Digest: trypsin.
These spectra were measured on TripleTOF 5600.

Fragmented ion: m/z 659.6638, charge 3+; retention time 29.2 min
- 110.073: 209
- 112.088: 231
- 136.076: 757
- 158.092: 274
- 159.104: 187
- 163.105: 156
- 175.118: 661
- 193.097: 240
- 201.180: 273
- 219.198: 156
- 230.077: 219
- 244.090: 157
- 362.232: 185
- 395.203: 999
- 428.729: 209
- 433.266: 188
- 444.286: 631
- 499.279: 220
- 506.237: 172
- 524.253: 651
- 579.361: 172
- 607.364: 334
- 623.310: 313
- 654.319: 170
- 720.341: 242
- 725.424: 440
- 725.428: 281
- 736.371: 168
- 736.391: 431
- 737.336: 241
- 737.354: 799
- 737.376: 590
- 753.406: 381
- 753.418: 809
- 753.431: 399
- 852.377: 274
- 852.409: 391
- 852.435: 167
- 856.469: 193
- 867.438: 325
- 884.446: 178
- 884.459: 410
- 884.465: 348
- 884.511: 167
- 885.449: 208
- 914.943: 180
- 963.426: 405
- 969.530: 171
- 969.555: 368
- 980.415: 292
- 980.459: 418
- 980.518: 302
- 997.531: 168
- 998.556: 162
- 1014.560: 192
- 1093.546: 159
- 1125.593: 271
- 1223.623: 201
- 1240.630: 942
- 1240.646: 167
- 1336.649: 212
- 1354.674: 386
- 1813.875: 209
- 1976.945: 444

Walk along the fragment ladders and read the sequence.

With m/z 659.6638 and charge 3+, the precursor has a neutral mass of 1975.970 Da.

y ladder as read from the C-terminus, with water plus a proton (19.018) as the base:
y1 175.118: +156.100 = R
y3 395.203: +220.085 = a gap that may be G + Y (this step gives no order)
y4 524.253: +129.050 = E
y5 623.310: +99.057 = V
y6 737.354: +114.044 = N
y7 852.377: +115.023 = D
Remainder from the last y ion to MH+: 1124.60 = an open gap

Stepping through the b ions from the N-terminus, beginning from a proton (1.007):
b ion 753.418: +752.411 = an open gap
b ion 884.459: +131.041 = M
b ion 997.531: +113.072 = L/I
b ion 1125.593: +128.062 = Q
b ion 1240.630: +115.037 = D
b ion 1354.674: +114.044 = N

What the steps support is [gap 752.411]MLQDNVE[gap 220.085]R; they leave the rest open. L is written for L/I.

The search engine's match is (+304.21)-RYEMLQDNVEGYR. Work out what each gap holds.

(+304.21)-RYE weighs 752.412, for the gap of 752.411.
GY weighs 220.085, for the gap of 220.085.
Peptide mass: 1975.973 Da (calculated).

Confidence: near certain
Matched peaks:
175.118 → y1
395.203 → y3
524.253 → y4
623.310 → y5
737.354 → y6
852.377 → y7
980.459 → y8
1093.546 → y9
753.418 → b3
884.459 → b4
997.531 → b5
499.279 → b5++
1125.593 → b6
1240.630 → b7
1354.674 → b8
158.092 → y1-NH3
506.237 → y4-H2O
720.341 → y6-NH3
963.426 → y8-NH3
736.391 → b3-NH3
867.438 → b4-NH3
980.518 → b5-NH3
1223.623 → b7-NH3
1336.649 → b8-H2O
725.424 → a3
856.469 → a4
230.077 → internal-DN
112.088 → imm R-NH3
136.076 → imm Y